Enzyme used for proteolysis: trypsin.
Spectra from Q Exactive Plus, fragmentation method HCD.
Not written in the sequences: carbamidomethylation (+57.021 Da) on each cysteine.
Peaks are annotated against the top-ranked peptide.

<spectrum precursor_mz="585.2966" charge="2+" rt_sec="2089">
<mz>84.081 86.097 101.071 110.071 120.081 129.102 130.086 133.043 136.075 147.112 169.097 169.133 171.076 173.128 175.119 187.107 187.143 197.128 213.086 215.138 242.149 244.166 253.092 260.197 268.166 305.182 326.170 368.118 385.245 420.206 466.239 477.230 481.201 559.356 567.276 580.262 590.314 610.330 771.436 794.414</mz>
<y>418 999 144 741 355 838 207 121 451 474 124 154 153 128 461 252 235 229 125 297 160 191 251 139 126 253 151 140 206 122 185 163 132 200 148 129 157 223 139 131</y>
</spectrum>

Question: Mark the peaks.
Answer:
  84.081 immonium K-NH3
  86.097 immonium L/I
  110.071 immonium H
  129.102 y1-H2O
  130.086 y1-NH3
  147.112 y1
  253.092 b2
  305.182 y3
  368.118 b3
  420.206 y4
  477.230 y5
  481.201 b4
  580.262 b5
  590.314 y6

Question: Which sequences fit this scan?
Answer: HDDLVLGN(+0.98)GTK - 98%